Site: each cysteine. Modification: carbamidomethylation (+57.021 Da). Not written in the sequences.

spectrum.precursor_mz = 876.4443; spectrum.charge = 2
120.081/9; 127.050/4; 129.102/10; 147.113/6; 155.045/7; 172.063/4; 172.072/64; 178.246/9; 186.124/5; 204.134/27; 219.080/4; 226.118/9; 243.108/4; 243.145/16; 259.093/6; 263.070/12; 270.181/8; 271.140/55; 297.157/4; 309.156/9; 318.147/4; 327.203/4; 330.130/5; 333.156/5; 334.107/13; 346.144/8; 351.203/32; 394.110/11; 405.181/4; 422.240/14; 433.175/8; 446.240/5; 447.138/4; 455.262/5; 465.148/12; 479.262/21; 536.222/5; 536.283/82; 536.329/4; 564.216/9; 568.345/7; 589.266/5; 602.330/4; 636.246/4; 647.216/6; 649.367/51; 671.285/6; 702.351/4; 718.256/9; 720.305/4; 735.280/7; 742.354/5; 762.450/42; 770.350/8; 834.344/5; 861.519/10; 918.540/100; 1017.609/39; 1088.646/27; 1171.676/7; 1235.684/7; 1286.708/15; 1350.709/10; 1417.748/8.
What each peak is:
y1	147.113
y2	204.134
y3	351.203
y4	422.240
y5	479.262
y6	536.283
y7	649.367
y8	762.450
y9	861.519
y10	918.540
y11	1017.609
y12	1088.646
y13	1235.684
y14	1350.709
b2	172.072
b3	271.140
b7	735.280
b8	834.344
y1-H2O	129.102
y2-H2O	186.124
y13-CH4SO	1171.676
y14-CH4SO	1286.708
y15-CH4SO	1417.748
b2-NH3	155.045
b6-NH3	647.216
b7-CH4SO	671.285
b7-NH3	718.256
b8-CH4SO	770.350
a3	243.145
internal-M[+15.9949]A	219.080
internal-DM[+15.9949]	263.070
internal-GVI	270.181
internal-M[+15.9949]AV	318.147
internal-AVGV	327.203
internal-GGAF	333.156
internal-DM[+15.9949]A	334.107
internal-VMD	346.144
internal-MDM[+15.9949]	394.110
internal-DM[+15.9949]AV	433.175
internal-MDM[+15.9949]A	465.148
immonium F	120.081
Best match: GNVMDM[+15.9949]AVGVIIGGAFGK [0.99]
Modified residues: oxidation on M6; Molecular formula: C76H126N20O23S2; Theoretical neutral mass: 1750.8746 Da; Precursor error: -0.3 ppm; Explained intensity: 87%; Bonds covered: 16 of 17; Protein: Large-conductance mechanosensitive channel (mscL, A0A2M8TTU9); Species: Prevotella intermedia; Observed mass: 1750.874 Da

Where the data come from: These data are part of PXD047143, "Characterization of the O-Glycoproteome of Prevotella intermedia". organism=Prevotella intermedia ATCC 25611 = DSM 20706. The sample: strain: ATCC 25611. The protease here was trypsin. These spectra were measured on Orbitrap Fusion Lumos.